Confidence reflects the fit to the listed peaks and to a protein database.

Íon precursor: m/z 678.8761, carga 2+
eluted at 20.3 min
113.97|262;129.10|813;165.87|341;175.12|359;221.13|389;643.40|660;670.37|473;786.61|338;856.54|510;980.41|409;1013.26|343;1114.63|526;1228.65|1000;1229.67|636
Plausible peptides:
1) KDGAENVLILER (90%)
Molecular formula: C58H101N17O20; Theoretical neutral mass: 1355.7409 Da; Bonds covered: 4 of 11; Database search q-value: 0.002; From protein: FAD-dependent oxidoreductase (CPZ25_007860, A0A4P9C973); Position in protein: 23-34; Protein's organism: Eubacterium maltosivorans; Observed mass: 1355.738 Da; Residues whose order the peaks leave open: D2-E5, N6-V7, L8-E11
Fragment assignments:
mz,ion
175.12,y1
643.40,y5
856.54,y7
1228.65,y11
670.37,precursor-NH3^2

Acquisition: Derived from Eubacterium maltosivorans. Conditions of this sample: material: cells; medium: basal medium with 2.5 g/L peptone and 2.5 g/L yeast extract; time: late exponential phase. Digestion protease: trypsin. Data were collected with HCD fragmentation on Orbitrap Exploris 480.